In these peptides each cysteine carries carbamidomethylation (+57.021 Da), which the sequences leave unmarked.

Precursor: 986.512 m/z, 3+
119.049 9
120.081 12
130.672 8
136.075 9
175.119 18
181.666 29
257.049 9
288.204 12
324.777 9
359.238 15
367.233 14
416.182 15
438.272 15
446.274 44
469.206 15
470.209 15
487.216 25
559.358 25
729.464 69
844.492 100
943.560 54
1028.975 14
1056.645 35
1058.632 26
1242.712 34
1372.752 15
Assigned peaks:
- 175.119: y1 +R
- 288.204: y2 +I
- 359.238: y3 +A
- 446.274: y4 +S
- 559.358: y5 +I
- 729.464: y7 +GL
- 844.492: y8 +D
- 943.560: y9 +V
- 1056.645: y10 +L
- 1242.712: y12 +GE
- 416.182: b5
- 487.216: b6 +A
- 469.206: b6-H2O
- 367.233: internal-PLGV
- 438.272: internal-PLGVA
- 120.081: imm F
Peptide call: GAESAAPLGVAAASSAFEQGELVDGLISAIR
How sure: probable, 90%
Calculated monoisotopic mass: 2956.5142 Da | Matched intensity: 78% | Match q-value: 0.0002 | Protein: Uncharacterized protein Rv2468c (Rv2468c, P9WLA7) | Residues: 128-158 | Protein's organism: Mycobacterium tuberculosis | Residues whose order the peaks leave open: G1-A5, P7-Q19, G20-E21, G25-L26

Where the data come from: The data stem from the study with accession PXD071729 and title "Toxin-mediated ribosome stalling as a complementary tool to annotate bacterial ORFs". This one is from Mycobacterium tuberculosis H37Rv. Digested with trypsin. Note that the instrument was Orbitrap Eclipse.